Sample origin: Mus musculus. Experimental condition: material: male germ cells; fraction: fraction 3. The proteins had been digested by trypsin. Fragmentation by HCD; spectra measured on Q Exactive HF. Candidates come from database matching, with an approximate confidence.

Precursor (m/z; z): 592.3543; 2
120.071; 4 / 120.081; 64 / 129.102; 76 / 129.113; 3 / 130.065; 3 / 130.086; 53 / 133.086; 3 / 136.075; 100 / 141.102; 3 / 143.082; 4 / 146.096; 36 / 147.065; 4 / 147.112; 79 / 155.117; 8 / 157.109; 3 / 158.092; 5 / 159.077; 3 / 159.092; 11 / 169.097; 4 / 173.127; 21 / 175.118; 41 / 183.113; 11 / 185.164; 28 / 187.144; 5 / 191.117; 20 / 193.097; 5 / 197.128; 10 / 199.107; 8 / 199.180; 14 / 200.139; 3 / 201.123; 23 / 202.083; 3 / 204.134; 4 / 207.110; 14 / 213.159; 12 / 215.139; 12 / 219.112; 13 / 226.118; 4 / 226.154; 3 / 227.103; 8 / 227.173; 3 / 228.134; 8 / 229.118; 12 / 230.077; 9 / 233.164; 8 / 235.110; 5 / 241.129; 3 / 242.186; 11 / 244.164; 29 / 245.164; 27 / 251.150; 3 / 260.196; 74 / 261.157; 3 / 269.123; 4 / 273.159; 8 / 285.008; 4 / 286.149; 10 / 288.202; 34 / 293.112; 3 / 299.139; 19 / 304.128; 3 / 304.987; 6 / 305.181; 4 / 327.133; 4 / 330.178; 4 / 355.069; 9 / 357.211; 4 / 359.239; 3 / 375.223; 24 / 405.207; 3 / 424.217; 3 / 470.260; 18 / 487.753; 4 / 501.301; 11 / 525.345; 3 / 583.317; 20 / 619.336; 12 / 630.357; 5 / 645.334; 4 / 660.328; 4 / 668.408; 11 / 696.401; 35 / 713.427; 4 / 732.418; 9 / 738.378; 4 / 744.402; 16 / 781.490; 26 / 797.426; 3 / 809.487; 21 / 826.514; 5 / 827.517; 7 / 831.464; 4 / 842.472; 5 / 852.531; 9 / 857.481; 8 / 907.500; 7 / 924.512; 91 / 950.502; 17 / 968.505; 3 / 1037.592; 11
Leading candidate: REPLSLIN(+0.98)LK (high)
Modifications: deamidation on N8 | Formula: C53H94N14O16 | Monoisotopic mass: 1182.6972 Da | Error: -2.7 ppm | Intensity explained: 38% | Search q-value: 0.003 | Measured neutral mass: 1182.694 Da
Labelled peaks: 147.112 = y1, 260.196 = y2, 375.223 = y3, 286.149 = b2, 583.317 = b5, 696.401 = b6, 809.487 = b7, 924.512 = b8, 1037.592 = b9, 129.102 = y1-18, 130.086 = y1-17, 242.186 = y2-18, 357.211 = y3-18, 269.123 = b2-17, 129.113 = a1, 668.408 = a6, 781.490 = a7